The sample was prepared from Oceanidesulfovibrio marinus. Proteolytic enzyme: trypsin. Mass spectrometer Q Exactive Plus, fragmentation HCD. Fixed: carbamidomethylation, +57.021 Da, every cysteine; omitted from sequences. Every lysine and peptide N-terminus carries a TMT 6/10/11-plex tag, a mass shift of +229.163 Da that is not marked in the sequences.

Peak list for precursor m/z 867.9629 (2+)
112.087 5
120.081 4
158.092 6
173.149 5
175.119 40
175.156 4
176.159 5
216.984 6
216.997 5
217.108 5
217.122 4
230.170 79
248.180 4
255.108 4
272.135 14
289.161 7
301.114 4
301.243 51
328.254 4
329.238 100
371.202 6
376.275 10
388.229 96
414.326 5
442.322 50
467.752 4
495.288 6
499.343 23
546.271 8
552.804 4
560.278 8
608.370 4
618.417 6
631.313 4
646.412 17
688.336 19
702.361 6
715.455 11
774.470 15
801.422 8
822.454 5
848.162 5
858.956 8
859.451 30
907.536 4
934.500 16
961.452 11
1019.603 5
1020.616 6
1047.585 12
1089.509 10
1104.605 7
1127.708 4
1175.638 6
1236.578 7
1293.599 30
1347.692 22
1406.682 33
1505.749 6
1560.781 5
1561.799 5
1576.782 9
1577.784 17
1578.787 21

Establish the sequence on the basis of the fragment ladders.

The precursor is at m/z 867.9629, its charge is 2+, and its neutral mass is 1733.911 Da.

y fragments, read from the C-terminus, starting with one water and one proton (19.018):
y1 175.119: +156.101 = R
y2 289.161: +114.042 = N
y3 388.229: +99.068 = V
y5 560.278: +172.049 = maybe D + G; order not shown
y6 631.313: +71.035 = A
y7 688.336: +57.023 = G
y8 801.422: +113.086 = L/I
y9 961.452: +160.030 = C(+57.02)
y10 1089.509: +128.057 = Q
y11 1236.578: +147.069 = F
y12 1293.599: +57.021 = G
y13 1406.682: +113.083 = L/I
From: last y ion; to: whole peptide (MH+); difference: 328.24 = V with the terminal +229.16

b-ion ladder, read starting at the N-terminus, from a single proton (1.007):
b1 329.238: +328.231 = V with the terminal +229.16
b2 442.322: +113.084 = L/I
b3 499.343: +57.021 = G
b4 646.412: +147.069 = F
b5 774.470: +128.058 = Q
b6 934.500: +160.030 = C(+57.02)
b7 1047.585: +113.085 = L/I
b8 1104.605: +57.020 = G
b9 1175.638: +71.033 = A
b11 1347.692: +172.054 = maybe D + G; order not shown
How far from the last b ion to MH+ minus water? 369.22 = an open gap

These singly charged ions give only part of the sequence: VLGFQCLGA{172.054}VNR. I and L are not distinguished.

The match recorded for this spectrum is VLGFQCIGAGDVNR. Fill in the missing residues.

GD weighs 172.048, for the gap of 172.054.
The whole peptide comes to 1733.909 Da, against 1733.911 measured.

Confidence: very strong, 99%
Ions assigned:
112.087 imm(R-NH3)
120.081 imm(F)
158.092 y1-NH3
175.119 y1
230.170 tag ion
272.135 y2-NH3
289.161 y2
301.114 int GAGD
301.243 a1
329.238 b1
371.202 y3-NH3
388.229 y3
414.326 a2
442.322 b2
499.343 b3
560.278 y5
618.417 a4
631.313 y6
646.412 b4
688.336 y7
774.470 b5
801.422 y8
858.956 precursor-H2O^2
859.451 precursor-NH3^2
934.500 b6
961.452 y9
1047.585 b7
1089.509 y10
1104.605 b8
1175.638 b9
1236.578 y11
1293.599 y12
1347.692 b11
1406.682 y13